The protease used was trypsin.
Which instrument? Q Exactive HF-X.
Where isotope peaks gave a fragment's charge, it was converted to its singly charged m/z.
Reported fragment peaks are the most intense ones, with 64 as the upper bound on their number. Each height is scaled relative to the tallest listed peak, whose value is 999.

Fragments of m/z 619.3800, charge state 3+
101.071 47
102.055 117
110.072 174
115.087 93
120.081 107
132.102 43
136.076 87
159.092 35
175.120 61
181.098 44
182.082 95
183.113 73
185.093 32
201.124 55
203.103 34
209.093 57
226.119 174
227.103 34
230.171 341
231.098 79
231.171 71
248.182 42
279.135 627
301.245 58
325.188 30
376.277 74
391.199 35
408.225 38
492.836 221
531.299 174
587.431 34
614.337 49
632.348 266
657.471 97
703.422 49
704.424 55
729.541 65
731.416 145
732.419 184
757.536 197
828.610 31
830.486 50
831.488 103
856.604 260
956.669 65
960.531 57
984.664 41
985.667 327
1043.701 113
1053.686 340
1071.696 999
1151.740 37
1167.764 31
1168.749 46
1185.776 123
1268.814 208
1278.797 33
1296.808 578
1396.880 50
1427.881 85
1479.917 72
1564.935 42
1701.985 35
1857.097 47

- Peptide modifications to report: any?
  Yes. Modification(s): a TMT 6/10/11-plex tag on the N-terminus and a TMT 6/10/11-plex tag on K1.

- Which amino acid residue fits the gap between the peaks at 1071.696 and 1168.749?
  It works out to 97.053, which fits proline (P) (residue mass 97.053).

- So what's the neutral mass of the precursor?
  1855.118 Da, the result of (m/z minus 1.00728) times 3.

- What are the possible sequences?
  (tmt)-K(tmt)AVVQSPQVTEVL
Confidence: 0.99

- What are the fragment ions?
  101.07 (imm. Q) | 102.06 (imm. E) | 132.10 (y1) | 230.17 (cleaved tag) | 231.17 (y2) | 325.19 (int. PQV) | 492.84 (b5^2) | 587.43 (b1) | 729.54 (a3) | 757.54 (b3) | 828.61 (a4) | 856.60 (b4) | 956.67 (a5) | 984.66 (b5) | 1043.70 (a6) | 1053.69 (b6-H2O) | 1071.70 (b6) | 1168.75 (b7) | 1268.81 (a8) | 1278.80 (b8-H2O) | 1296.81 (b8)

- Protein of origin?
  MAP7 domain-containing protein 1 (MAP7D1, Q3KQU3), residues 829 to 841.

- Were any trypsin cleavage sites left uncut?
  Yes: after K1 (1 in all).